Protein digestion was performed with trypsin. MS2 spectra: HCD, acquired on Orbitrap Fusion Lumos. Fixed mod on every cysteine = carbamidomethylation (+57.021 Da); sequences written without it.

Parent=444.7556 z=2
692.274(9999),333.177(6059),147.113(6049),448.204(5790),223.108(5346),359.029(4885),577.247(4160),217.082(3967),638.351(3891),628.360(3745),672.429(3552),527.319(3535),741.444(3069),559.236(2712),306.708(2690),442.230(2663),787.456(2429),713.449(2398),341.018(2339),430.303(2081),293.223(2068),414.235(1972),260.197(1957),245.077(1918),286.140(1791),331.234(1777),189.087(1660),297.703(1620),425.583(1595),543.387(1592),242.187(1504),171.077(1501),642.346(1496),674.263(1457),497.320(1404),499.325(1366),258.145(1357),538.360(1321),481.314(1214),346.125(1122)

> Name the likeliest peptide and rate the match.
TDEIVALK
Match probability: 99%

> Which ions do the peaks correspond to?
ion	m/z
y1	147.113
y2	260.197
y3	331.234
y4	430.303
y5	543.387
y6	672.429
y7	787.456
b2	217.082
b3	346.125
a2	189.087
Probably co-isolated: LKLDGLDEDGEK, charge 3, m/z 444.56; its peaks: b2 242.187, y3 333.177, y4 448.204, b5 527.319, y5 577.247, y6 692.274